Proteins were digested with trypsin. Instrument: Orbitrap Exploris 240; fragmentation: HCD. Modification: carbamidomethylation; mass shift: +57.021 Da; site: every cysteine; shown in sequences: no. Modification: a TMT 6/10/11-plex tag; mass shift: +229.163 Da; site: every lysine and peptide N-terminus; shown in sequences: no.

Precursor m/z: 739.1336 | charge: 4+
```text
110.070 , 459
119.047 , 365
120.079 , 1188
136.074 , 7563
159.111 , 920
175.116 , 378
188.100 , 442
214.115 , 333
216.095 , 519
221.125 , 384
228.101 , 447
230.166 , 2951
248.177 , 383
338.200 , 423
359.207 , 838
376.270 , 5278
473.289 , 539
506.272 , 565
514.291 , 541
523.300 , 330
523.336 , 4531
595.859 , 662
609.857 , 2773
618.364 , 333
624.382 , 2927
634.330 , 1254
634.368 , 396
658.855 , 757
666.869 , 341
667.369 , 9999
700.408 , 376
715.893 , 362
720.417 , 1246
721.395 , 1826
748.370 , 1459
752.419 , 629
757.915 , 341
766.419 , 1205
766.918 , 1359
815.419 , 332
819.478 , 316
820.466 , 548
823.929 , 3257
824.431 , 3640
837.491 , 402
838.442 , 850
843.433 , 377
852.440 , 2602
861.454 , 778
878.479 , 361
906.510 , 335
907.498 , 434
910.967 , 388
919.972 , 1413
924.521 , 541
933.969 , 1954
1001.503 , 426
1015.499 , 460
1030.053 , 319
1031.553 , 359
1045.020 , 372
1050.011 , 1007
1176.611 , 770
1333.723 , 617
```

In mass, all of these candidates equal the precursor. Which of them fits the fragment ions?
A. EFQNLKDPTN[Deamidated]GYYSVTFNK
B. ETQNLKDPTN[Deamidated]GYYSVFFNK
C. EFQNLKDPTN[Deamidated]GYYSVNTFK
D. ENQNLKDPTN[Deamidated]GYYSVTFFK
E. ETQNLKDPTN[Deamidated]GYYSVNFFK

Candidate C.

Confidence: secure, 98%
Peak labels: imm(F) (120.079); imm(Y) (136.074); int NT-CO (188.100); int VN (214.115); int NT (216.095); whole tag (230.166); b1+ (359.207); y1+ (376.270); b2+ (506.272); y2+ (523.336); b6++ (609.857); y3+ (624.382); b3+ (634.330); b7-NH3++ (658.855); b7++ (667.369); int NLKD (700.408); b8++ (715.893); y4-H2O+ (720.417); y4-NH3+ (721.395); b4+ (748.370); b9++ (766.419); b9++ 13C (766.918); b10-NH3++ (815.419); y5-H2O+ (819.478); y5-NH3+ (820.466); b10++ (823.929); b10++ 13C (824.431); y5+ (837.491); b11-H2O++ (843.433); b11++ (852.440); b5+ (861.454); y6-H2O+ (906.510); y6-NH3+ (907.498); y6+ (924.521); b12++ (933.969); b13++ (1015.499); b14-H2O++ (1050.011); b7+ (1333.723)